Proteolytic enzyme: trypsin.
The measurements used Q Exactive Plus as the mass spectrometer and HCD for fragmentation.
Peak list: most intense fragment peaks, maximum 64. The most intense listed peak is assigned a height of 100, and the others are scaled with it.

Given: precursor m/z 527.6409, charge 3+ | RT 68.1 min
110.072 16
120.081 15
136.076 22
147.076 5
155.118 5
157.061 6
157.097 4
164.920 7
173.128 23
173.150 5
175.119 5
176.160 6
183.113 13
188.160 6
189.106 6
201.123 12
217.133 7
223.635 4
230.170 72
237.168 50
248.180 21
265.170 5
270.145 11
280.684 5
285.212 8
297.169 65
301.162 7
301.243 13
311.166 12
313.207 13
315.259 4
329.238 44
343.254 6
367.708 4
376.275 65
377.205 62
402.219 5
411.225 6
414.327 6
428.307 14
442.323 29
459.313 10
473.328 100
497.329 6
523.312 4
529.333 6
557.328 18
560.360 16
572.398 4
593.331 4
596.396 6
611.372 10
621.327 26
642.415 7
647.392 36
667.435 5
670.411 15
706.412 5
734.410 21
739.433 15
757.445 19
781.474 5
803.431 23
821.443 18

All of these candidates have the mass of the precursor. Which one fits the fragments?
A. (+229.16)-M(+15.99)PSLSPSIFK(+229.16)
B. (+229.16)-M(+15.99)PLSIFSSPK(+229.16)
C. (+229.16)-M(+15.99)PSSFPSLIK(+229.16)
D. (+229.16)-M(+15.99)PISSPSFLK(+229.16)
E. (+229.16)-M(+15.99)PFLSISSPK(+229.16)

E fits best.

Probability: 99%
Explained peaks: {"120.081": "Imm-F", "173.128": "internal LS-CO", "183.113": "internal LS-H2O", "201.123": "internal LS", "230.170": "cleaved tag", "237.168": "y2++", "280.684": "y3++", "376.275": "y1+", "377.205": "b1+", "473.328": "y2+", "557.328": "b3-CH4SO+", "560.360": "y3+", "593.331": "a3+", "621.327": "b3+", "647.392": "y4+", "670.411": "b4-CH4SO+", "706.412": "a4+", "734.410": "b4+", "757.445": "b5-CH4SO+", "803.431": "b5-H2O+", "821.443": "b5+"}